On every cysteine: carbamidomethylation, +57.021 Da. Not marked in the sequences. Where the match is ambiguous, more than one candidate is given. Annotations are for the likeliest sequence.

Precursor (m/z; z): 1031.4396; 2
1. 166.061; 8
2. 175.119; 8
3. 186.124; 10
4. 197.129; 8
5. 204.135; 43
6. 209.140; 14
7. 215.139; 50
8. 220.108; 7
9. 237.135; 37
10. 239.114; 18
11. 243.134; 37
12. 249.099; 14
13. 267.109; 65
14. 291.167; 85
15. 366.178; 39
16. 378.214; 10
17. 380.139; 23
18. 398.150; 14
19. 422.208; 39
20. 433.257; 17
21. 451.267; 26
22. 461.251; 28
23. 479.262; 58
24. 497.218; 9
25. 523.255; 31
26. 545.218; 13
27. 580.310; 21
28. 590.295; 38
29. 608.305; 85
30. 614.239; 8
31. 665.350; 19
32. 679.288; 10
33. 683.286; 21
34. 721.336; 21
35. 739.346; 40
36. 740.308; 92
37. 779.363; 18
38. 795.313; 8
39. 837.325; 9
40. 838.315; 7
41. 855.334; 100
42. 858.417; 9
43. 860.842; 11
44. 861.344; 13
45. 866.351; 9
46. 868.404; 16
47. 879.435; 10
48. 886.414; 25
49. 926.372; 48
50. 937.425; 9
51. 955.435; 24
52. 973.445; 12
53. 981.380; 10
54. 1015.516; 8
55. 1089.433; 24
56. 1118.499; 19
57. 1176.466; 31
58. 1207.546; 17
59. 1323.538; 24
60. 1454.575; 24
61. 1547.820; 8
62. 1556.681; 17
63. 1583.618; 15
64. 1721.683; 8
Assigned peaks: 855.334 = y8, 740.308 = y7, 291.167 = y3, 608.305 = b5, 267.109 = int. HE, 479.262 = b4, 215.139 = a2, 926.372 = y9, 204.135 = y2, 739.346 = b6, 366.178 = int. VHE, 422.208 = y4, 590.295 = b5-H2O, 237.135 = int. VH, 243.134 = b2, 523.255 = y5, 1176.466 = y11, 461.251 = b4-H2O, 451.267 = a4, 886.414 = b7, 1089.433 = y10, 955.435 = b8-H2O, 1454.575 = y13, 1323.538 = y12, 380.139 = int. HEM-H2O, 721.336 = b6-H2O, 580.310 = a5, 683.286 = y6, 1118.499 = b9-H2O, 239.114 = int. HE-CO, 1207.546 = b10, 868.404 = b7-H2O, 1583.618 = y14, 249.099 = int. HE-H2O, 209.140 = int. VH-CO, 398.150 = int. HEM, 545.218 = y10^2, 861.344 = y15^2+i, 973.445 = b8, 860.842 = y15^2, 186.124 = y2-H2O, 858.417 = a7, 497.218 = int. VHEM, 837.325 = y8-H2O, 838.315 = y8-NH3
Peptide call: EIVHEMFSYADGCTMSGK - high
Mods: only the fixed ones; Monoisotopic mass: 2060.8642 Da; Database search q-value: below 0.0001; Precursor neutral mass: 2060.865 Da

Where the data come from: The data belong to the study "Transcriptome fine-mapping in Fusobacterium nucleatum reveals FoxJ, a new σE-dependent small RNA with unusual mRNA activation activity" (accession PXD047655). The sample analysed here came from Fusobacterium nucleatum subsp. nucleatum ATCC 23726. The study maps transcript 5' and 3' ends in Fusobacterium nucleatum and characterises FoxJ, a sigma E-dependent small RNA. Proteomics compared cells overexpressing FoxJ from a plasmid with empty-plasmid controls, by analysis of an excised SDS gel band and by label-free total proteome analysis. Sample conditions: strain: ATCC 23726; material: cells; genome: NZ_CP028109.1. The peptides result from digestion with trypsin. The fragmentation method was HCD, and the measurements were made on Orbitrap Fusion.